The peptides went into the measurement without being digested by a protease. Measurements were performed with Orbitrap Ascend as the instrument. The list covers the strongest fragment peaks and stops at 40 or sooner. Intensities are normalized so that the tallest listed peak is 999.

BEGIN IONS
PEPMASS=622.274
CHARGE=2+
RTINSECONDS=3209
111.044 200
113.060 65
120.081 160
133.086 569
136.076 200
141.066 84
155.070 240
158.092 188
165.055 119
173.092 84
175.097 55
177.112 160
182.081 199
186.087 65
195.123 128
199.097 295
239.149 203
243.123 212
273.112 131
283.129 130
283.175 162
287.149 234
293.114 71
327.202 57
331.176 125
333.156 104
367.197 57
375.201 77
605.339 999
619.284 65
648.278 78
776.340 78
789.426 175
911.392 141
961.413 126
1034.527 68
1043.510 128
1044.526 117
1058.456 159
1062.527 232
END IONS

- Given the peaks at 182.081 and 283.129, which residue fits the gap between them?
  The gap comes to 101.048. The residue that fits is threonine (T), residue mass 101.048.

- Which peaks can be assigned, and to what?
  120.081 -> imm(F) | 136.076 -> imm(Y) | 158.092 -> a2+ | 182.081 -> y1+ | 186.087 -> b2+ | 283.129 -> y2+ | 333.156 -> b3+ | 619.284 -> y5+ | 911.392 -> y7+ | 961.413 -> b8+ | 1058.456 -> y8+

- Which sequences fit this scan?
  NAFYEHAQTY - high, 99%

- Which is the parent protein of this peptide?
  Trafficking protein particle complex subunit 11 (TRAPPC11, Q7Z392), residues 190 to 199.

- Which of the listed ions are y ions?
  y1, y2, y5, y7 and y8.